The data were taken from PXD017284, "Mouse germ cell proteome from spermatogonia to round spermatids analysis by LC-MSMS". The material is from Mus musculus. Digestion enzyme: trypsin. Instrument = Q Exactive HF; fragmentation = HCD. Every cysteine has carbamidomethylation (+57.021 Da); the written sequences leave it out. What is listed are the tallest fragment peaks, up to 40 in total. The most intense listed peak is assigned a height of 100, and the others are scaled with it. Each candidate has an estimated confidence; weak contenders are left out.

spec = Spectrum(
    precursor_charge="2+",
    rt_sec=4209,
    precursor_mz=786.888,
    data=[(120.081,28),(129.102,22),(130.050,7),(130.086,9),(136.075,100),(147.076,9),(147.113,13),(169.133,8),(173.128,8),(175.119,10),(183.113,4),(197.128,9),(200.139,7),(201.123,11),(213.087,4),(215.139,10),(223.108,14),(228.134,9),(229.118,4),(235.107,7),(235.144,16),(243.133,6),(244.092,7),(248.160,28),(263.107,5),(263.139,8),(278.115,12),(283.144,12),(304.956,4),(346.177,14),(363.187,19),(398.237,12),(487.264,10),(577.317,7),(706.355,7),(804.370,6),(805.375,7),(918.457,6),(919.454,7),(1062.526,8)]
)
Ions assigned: immonium F = 120.081, y1-H2O = 129.102, y1-NH3 = 130.086, immonium Y = 136.075, y1 = 147.113, a2 = 173.128, b2-H2O = 183.113, internal-TI-H2O = 197.128, b2 = 201.123, internal-TI = 215.139, internal-IN[Deamidated] = 229.118, internal-EL = 243.133, internal-NE = 244.092, y2 = 248.160, b3-H2O = 346.177, y3 = 363.187, y5 = 577.317, y6 = 706.355, y9 = 1062.526
Candidate peptides:
1. LSYFNELETIN[Deamidated]TK | 0.99
Mods: deamidation on N11
Formula: C71H109N15O25
Monoisotopic mass: 1571.7719 Da
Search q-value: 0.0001
From protein: Conserved oligomeric Golgi complex subunit 3 (Cog3, Q8CI04)
Residues: 189-201
Protein's organism: Mus musculus
Measured neutral mass: 1571.761 Da
Order not fixed by the main ion series: L1-S2, Y3-F4, N5-L7, T9-I10